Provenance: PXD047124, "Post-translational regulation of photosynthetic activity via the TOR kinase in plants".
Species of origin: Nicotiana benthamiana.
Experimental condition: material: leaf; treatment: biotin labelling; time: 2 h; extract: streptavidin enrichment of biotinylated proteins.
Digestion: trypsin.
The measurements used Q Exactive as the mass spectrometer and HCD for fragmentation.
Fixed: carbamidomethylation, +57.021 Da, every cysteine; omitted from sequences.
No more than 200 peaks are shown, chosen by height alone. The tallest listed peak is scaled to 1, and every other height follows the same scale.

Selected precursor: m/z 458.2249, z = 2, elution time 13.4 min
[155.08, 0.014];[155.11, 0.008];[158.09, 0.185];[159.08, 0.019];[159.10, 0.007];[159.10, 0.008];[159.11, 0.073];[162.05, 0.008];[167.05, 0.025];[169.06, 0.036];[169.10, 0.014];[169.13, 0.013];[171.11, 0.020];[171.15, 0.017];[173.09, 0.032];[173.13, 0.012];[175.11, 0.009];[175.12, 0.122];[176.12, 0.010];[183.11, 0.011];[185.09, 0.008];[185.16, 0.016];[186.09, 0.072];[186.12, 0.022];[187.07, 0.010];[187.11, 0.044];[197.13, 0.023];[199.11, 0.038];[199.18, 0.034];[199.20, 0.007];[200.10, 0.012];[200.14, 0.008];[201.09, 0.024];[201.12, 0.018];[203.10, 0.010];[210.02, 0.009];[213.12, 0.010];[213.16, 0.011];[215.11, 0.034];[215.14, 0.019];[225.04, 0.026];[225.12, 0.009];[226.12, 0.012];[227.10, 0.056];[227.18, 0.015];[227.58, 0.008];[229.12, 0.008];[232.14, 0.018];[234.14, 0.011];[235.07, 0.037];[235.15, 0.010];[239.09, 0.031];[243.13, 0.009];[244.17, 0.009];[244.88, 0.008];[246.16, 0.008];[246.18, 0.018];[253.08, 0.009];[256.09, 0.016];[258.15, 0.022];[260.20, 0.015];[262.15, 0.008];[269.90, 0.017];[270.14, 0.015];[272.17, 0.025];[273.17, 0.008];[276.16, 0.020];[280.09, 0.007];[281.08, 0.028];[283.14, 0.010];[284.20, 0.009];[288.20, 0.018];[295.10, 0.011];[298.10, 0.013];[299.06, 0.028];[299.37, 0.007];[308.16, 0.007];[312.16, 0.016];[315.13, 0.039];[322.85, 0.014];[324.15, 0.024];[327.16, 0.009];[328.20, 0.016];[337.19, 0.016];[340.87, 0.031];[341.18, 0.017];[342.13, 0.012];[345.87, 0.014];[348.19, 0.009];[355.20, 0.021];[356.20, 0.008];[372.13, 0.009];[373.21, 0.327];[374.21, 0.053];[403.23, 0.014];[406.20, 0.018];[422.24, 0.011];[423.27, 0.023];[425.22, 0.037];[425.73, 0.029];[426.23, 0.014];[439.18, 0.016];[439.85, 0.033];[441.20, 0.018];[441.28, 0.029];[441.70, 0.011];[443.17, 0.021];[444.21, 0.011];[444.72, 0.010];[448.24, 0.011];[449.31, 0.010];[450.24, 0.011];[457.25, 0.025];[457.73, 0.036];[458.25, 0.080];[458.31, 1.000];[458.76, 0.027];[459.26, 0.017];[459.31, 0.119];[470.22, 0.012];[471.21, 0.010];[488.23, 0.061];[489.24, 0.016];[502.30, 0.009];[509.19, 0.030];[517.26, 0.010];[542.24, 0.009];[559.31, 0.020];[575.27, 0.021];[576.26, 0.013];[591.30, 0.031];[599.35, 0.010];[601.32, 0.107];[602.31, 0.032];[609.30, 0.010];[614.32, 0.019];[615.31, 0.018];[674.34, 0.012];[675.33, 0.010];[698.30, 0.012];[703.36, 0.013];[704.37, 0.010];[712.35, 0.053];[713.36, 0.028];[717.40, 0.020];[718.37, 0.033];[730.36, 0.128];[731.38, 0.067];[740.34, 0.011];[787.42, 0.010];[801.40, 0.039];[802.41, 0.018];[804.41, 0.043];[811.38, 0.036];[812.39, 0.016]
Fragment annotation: 276.16 y2; 373.21 y3; 488.23 y4; 601.32 y5; 730.36 y6; 801.40 y7; 186.09 b2; 315.13 b3; 258.15 y2-H2O; 355.20 y3-H2O; 470.22 y4-H2O; 471.21 y4-NH3; 712.35 y6-H2O; 169.06 b2-NH3; 298.10 b3-NH3; 158.09 a2; 342.13 int DPE; 159.10 a2 iso1; 356.20 y3-H2O iso1; 374.21 y3 iso1; 489.24 y4 iso1
Best match: NAELDPEK
Confidence: very high, 99%
Could also be: none in contention
Elemental formula: C38H62N10O16; Error: +0.8 ppm; Cleavages seen: 6 of 7; Order not shown by the fragments: E7-K8